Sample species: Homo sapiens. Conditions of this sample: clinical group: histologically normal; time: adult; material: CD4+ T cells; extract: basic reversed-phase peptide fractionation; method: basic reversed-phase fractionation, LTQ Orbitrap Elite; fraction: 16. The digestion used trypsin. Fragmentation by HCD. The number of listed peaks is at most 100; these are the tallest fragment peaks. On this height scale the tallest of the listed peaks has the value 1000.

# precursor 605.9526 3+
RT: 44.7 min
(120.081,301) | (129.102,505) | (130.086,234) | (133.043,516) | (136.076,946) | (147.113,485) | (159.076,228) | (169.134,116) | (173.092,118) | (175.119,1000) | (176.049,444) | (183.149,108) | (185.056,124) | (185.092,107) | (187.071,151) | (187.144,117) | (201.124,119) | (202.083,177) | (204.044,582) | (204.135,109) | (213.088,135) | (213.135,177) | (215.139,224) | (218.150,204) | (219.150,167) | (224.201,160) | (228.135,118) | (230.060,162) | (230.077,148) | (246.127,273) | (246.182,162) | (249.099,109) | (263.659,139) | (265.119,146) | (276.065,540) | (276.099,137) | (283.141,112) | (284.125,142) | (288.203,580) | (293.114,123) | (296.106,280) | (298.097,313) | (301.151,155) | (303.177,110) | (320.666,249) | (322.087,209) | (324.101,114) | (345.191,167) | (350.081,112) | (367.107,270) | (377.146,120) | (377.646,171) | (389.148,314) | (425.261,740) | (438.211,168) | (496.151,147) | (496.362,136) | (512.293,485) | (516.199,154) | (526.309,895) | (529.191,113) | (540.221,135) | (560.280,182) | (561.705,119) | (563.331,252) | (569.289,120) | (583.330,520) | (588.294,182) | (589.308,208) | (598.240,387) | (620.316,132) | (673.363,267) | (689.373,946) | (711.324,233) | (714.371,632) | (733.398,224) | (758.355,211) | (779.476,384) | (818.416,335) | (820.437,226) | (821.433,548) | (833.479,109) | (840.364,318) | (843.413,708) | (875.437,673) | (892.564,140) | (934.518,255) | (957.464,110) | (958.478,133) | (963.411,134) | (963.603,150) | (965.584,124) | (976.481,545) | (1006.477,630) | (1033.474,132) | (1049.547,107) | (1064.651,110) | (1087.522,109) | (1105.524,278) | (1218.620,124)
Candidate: [Carbamyl]-ASVHC[Carbamidomethyl]LETGEYTHIR
ID confidence: 99%
Next best: nothing close
Modified residues: carbamylation on the N-terminus and carbamidomethylation on C5 | Monoisotopic mass: 1814.8370 Da | Explained intensity: 38% | Protein: THO complex subunit 2 (THOC2, Q8NI27) | Position in protein: 1107-1121
Fragment annotation: 175.119 -> y1+ | 136.076 -> imm. Y | 689.373 -> y5+ | 526.309 -> y4+ | 425.261 -> y3+ | 875.437 -> y7+ | 288.203 -> y2+ | 976.481 -> y8+ | 133.043 -> imm. C(cam) | 598.240 -> b5+ | 818.416 -> y6+ | 840.364 -> b7+ | 1105.524 -> y9+ | 711.324 -> b6+ | 758.355 -> y12++ | 213.135 -> y3++ | 202.083 -> b2+ | 438.211 -> b4+ | 345.191 -> y5++ | 301.151 -> b3+ | 263.659 -> y4++ | 540.221 -> internal HC[Carbamidomethyl]LE | 958.478 -> y8-H2O+ | 1218.620 -> y10+ | 283.141 -> b3-H2O+ | 1087.522 -> y9-H2O+